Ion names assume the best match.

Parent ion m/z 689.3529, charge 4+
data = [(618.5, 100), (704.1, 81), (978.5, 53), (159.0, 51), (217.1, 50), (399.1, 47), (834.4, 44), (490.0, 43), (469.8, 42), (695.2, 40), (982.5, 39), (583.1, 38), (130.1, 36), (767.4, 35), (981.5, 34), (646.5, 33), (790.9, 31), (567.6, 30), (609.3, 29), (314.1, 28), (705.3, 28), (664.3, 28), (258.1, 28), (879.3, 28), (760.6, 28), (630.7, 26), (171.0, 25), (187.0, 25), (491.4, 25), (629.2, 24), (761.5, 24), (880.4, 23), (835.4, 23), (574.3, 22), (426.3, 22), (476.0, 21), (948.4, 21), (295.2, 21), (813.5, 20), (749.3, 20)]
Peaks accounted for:
- 399.1: y3
- 664.3: y5
- 834.4: y7
- 981.5: y8
- 491.4: y8^2
- 704.1: y13^2
- 469.8: y13^3
- 760.6: y14^2
- 217.1: b2
- 629.2: b6
- 879.3: b8
- 978.5: b9
- 490.0: b9^2
- 583.1: b10^2
- 618.5: b11^2
- 130.1: y1-NH3
- 749.3: b7-NH3 or y20-H2O^3
- 159.0: immonium W
- 835.4: y7+i
Rank 1: TDAGFHHIVWALPGGTLFGIHQHDK (confidence 90%)
Modifications: none; Formula: C128H184N36O33; Calculated mass: 2753.3827 Da; Backbone bonds with an ion: 11 of 24; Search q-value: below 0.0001; Precursor neutral mass: 2753.382 Da; Stretches of unproven order: T1-D2, A3-H6, H7-I8, P13-L17, G19-I20, H21-Q22, H23-K25

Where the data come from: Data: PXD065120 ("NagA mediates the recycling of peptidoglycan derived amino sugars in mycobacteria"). Taxon: Mycolicibacterium smegmatis. Recorded for this sample: material: whole cells; medium: Middlebrook 7H9; time: mid-exponential phase (OD600 0.8); genotype: nagA deletion mutant. Digestion was done with trypsin. The instrument used was Orbitrap Fusion. Low-resolution MS/MS; allow 0.5 m/z on fragment masses.